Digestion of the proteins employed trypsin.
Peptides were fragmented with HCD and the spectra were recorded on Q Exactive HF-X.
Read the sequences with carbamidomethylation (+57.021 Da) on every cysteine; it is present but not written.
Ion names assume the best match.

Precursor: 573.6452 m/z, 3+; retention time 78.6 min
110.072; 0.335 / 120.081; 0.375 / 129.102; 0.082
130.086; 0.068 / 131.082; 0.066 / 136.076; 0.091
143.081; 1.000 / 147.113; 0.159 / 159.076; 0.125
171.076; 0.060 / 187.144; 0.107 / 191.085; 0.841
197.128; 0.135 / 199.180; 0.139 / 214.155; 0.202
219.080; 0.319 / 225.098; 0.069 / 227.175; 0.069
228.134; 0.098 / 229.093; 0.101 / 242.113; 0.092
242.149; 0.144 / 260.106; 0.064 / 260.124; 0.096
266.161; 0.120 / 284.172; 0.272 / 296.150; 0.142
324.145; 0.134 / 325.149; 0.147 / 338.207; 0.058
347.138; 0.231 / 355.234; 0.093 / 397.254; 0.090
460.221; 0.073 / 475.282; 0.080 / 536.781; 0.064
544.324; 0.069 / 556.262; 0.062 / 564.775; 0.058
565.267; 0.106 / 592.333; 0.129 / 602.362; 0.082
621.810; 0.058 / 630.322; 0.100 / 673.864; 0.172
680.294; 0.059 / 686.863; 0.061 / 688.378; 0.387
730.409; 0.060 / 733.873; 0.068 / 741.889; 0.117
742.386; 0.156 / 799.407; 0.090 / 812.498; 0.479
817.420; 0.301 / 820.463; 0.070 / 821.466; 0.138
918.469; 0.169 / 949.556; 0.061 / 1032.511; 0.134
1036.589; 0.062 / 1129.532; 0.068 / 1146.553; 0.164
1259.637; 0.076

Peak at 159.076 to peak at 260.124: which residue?
For a gap of 101.048, the match is threonine (T), with residue mass 101.048.

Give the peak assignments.
110.072 immonium H | 120.081 immonium F | 131.082 a2 | 136.076 immonium Y | 159.076 b2 | 242.113 b3-18 | 260.124 b3 | 475.282 y8^2 | 592.333 y10^2 | 602.362 y5 | 673.864 y11^2 | 730.409 y12^2 | 812.498 y7 | 949.556 y8 | 1036.589 y9

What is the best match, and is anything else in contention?
TGTLYFSHPLQVVTR [99%]
Probable second peptide in the scan: SMQLLNNTEGSFLHK/3 at m/z 573.62, with 147.113 y1 | 219.080 b2 | 284.172 y2 | 347.138 b3 | 397.254 y3 | 460.221 b4 | 544.324 y4 | 688.378 y6 | 817.420 y7 | 918.469 y8 | 1032.511 y9 | 1146.553 y10 | 1259.637 y11